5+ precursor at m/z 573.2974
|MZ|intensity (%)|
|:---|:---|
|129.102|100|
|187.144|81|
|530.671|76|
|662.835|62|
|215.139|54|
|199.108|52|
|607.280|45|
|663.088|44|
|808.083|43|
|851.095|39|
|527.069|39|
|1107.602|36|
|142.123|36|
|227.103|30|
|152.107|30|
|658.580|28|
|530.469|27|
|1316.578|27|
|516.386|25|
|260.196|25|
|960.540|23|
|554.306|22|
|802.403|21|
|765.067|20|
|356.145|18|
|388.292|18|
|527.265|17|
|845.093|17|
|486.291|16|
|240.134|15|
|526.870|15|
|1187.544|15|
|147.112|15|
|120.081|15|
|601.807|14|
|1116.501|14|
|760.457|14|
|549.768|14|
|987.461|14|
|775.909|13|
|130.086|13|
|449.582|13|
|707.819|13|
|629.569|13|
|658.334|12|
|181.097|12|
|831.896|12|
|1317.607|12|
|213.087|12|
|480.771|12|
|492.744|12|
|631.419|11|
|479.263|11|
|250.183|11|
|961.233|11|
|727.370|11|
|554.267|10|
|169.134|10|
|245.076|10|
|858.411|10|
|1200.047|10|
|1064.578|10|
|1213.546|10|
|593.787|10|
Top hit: LTPEEIERMVNDAEKFAEEDKKLK [0.99]
Mods: none; Precursor error: +0.9 ppm; Share of listed intensity explained: 49%; Bonds covered: 15 of 23; Species: Homo sapiens; Precursor neutral mass: 2861.451 Da; Order not shown by the fragments: L1-T2, E7-N11, A13-K15, A17-E18
Marked peaks: 120.081 imm. F, 129.102 y1-H2O+, 130.086 y1-NH3+, 147.112 y1+, 187.144 a2+, 215.139 b2+, 250.183 y4-NH3++, 260.196 y2+, 356.145 int PEE, 388.292 y3+, 479.263 y12+++, 480.771 y8++, 516.386 y4+, 530.469 y22^5, 530.671 y22^5 isotope, 554.306 y9++, 631.419 y5+, 727.370 y18+++, 760.457 y6+, 765.067 y19+++, 775.909 y13++, 808.083 y20+++, 851.095 y21+++, 960.540 y8+, 1107.602 y9+

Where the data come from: Sample source (organism): Homo sapiens. The sample: clinical group: histologically normal; time: fetal; material: ovary; extract: basic reversed-phase peptide fractionation; method: basic reversed-phase fractionation, LTQ Orbitrap Elite; fraction: 24. Protein digestion was performed with trypsin. Precursor fragmentation: HCD.